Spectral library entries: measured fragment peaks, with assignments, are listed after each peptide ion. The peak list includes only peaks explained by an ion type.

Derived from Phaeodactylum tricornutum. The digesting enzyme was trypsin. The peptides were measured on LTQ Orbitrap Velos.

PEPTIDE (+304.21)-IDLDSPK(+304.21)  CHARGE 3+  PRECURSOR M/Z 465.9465
201.123 19 internal-DL-CO
229.117 20 internal-DL
274.687 91 y2^2
305.209 21 whole tag
318.203 5 y3^2
366.712 4 y4-H2O^2
390.298 6 a1
418.293 33 b1
451.313 66 y1
533.319 100 b2
548.366 57 y2
635.400 5 y3
646.404 16 b3
761.430 39 b4
830.457 4 b5-H2O
848.460 7 b5
Match confidence: near certain

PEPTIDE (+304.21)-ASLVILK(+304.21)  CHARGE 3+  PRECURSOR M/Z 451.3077
199.179 8 internal-IL-CO
227.174 3 internal-IL
282.701 6 y2^2
305.211 9 whole tag
376.246 21 b1
435.284 3 a2
445.267 24 b2-H2O
463.277 39 b2
548.366 17 a3
558.350 26 b3-H2O
564.396 52 y2
576.360 100 b3
647.431 13 a4
675.427 87 b4
677.480 15 y3
788.510 17 b5
Match confidence: very likely

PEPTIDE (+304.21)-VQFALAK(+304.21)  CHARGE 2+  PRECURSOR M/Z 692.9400
404.277 100 b1
451.313 67 y1
532.335 27 b2
635.430 20 y3
679.404 26 b3
683.931 38 precursor-H2O^2
706.473 30 y4
853.534 28 y5
934.553 26 b6
964.562 17 y6-NH3
981.602 91 y6
Match confidence: near certain

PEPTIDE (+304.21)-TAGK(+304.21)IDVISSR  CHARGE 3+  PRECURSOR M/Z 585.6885
175.118 72 y1
305.208 33 whole tag
406.252 33 b1
483.813 40 b4^2
561.335 100 y5
579.677 34 precursor-H2O^3
580.022 41 precursor-NH3^3
597.863 92 b6^2
639.881 28 y9^2
647.395 34 b7^2
675.405 50 y10^2
676.349 52 y6
789.437 38 y7
Match confidence: near certain

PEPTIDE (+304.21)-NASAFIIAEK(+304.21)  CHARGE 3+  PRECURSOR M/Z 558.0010
102.055 6 immonium E
157.132 6 internal-IA-CO
185.128 7 internal-IA
201.087 6 internal-AE
305.211 8 whole tag
419.251 8 b1
451.314 41 y1
490.288 11 b2
562.343 7 y2-H2O
577.319 12 b3
580.357 30 y2
620.360 6 a4
630.345 11 b4-H2O
648.356 73 b4
651.393 53 y3
764.477 27 y4
767.427 14 a5
795.425 100 b5
908.508 41 b6
Match confidence: near certain

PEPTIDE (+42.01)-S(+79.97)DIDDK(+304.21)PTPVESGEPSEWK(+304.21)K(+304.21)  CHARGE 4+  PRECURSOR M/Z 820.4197
169.133 25 internal-PV-CO
171.112 10 internal-PT-CO
197.127 13 internal-PV
199.107 15 internal-PT
227.066 33 b2-H3PO4
326.171 12 internal-PVE
340.148 12 b3-H3PO4
451.317 19 y1
455.175 18 b4-H3PO4
461.604 12 y6^3
501.754 54 b6-H3PO4^2
570.207 10 b5-H3PO4
661.032 59 y12^3
691.910 67 y6^2
784.940 30 y8^2
828.463 30 y9^2
828.959 38 y9^2 isotope
883.978 12 y10-H2O^2
892.978 59 y10^2
942.513 14 y11^2
991.041 100 y12^2
1002.498 79 b6-H3PO4
1041.552 11 y13^2
1090.100 31 y14^2
1100.478 12 b6
1200.611 25 b8-H3PO4
Match confidence: near certain